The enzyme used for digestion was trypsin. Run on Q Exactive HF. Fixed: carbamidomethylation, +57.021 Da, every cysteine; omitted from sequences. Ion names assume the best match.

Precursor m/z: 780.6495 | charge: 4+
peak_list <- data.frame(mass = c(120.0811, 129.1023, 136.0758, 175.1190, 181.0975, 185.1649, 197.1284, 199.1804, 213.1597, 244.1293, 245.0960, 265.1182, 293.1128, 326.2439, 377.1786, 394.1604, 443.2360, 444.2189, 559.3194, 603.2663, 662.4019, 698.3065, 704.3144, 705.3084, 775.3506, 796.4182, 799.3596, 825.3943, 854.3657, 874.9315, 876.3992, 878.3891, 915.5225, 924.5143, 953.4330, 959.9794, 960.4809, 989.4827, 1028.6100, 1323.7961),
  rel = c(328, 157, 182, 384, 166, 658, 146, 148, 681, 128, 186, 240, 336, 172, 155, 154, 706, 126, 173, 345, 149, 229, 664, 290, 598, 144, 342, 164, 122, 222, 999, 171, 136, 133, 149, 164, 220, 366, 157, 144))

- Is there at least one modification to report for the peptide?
  The answer is no.

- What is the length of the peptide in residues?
  29 amino acid residues.

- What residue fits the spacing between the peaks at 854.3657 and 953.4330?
  The peaks are 99.0673 apart, matching valine (V) with residue mass 99.0684.

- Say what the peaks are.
  175.1190	y1
443.2360	y4
603.2663	y5
704.3144	y6
775.3506	y7
876.3992	y8
989.4827	y9
293.1128	b2
394.1604	b3
854.3657	b7
953.4330	b8
825.3943	b15(2+)
874.9315	b16(2+)
959.9794	b18(2+)
265.1182	a2
185.1649	int. VL-CO
213.1597	int. VL
244.1293	int. DK
326.2439	int. VLI
377.1786	int. TFQ
120.0811	imm F
136.0758	imm Y
960.4809	b18(2+) iso1

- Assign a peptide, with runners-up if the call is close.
  YETFQNAVDKPDGLAVLGVLITATCPGNR (99%)